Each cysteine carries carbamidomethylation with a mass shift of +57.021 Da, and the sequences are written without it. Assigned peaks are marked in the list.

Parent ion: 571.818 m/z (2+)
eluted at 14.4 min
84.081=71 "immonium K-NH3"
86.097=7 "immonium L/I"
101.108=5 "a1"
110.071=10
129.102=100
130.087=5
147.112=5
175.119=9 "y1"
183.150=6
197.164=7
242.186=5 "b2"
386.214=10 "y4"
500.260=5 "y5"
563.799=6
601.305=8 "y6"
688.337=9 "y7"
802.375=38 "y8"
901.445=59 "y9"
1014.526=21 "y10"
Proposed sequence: KLVNSTNPGGR
Assignment confidence: 99%
Modifications: none; Elemental formula: C47H83N17O16; Intensity explained: 64%; Source protein: Upf1 domain-containing protein (DPMN_112561, A0A9D4KFW3); Residues: 899-909; Protein's organism: Dreissena polymorpha; Precursor neutral mass: 1141.621 Da

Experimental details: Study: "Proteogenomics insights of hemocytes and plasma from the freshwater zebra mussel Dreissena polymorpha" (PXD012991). This one is from Dreissena polymorpha. Proteolytic enzyme: trypsin. Measured on Q Exactive.